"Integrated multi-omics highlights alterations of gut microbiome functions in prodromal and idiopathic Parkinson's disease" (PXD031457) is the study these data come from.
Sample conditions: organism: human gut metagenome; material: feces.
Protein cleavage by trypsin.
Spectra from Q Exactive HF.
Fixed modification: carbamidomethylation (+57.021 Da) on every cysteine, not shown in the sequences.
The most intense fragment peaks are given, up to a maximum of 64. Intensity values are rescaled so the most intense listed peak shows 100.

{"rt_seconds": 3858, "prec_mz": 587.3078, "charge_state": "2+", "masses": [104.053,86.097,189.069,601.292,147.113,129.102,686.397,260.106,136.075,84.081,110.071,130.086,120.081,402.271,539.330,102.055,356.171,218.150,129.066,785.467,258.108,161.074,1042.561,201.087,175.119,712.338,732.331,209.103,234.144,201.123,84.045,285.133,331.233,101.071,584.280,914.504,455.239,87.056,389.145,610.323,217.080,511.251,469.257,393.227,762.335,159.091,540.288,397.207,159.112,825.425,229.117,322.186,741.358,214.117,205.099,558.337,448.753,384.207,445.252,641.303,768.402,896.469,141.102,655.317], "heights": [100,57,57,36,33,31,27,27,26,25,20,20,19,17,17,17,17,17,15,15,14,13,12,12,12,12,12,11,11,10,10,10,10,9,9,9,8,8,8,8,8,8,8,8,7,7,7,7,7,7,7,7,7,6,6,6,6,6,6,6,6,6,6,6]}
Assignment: MGAEVFHALAK (0.99)
Modified residues: none
Elemental formula: C53H84N14O14S
Calculated mass: 1172.6012 Da
Backbone bonds with an ion: 10 of 10
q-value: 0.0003
Measured neutral mass: 1172.601 Da
Peak annotations:
m/z 84.05: imm. E-H2O
m/z 84.08: imm. K-NH3
m/z 86.10: imm. L/I
m/z 101.07: internal GA-CO
m/z 102.06: imm. E
m/z 104.05: imm. M
m/z 110.07: imm. H
m/z 120.08: imm. F
m/z 129.07: internal GA
m/z 129.10: y1-H2O
m/z 130.09: y1-NH3
m/z 147.11: y1
m/z 161.07: a2
m/z 189.07: b2
m/z 201.09: internal AE
m/z 201.12: y2-NH3
m/z 209.10: internal HA
m/z 218.15: y2
m/z 229.12: internal EV
m/z 258.11: internal GAE
m/z 260.11: b3
m/z 285.13: internal FH
m/z 322.19: internal HAL
m/z 331.23: y3
m/z 356.17: internal FHA
m/z 389.15: b4
m/z 393.23: internal HALA
m/z 402.27: y4
m/z 448.75: y8-H2O++
m/z 455.24: internal VFHA
m/z 469.26: internal FHAL
m/z 539.33: y5
m/z 686.40: y6
m/z 785.47: y7
m/z 914.50: y8
m/z 1042.56: y10
Likely also present: IRDTDMASEMVNYSK, charge 3, m/z 587.27; its peaks: y2 234.14, y3 397.21, y4 511.25, b5 601.29, b6 732.33, y6 741.36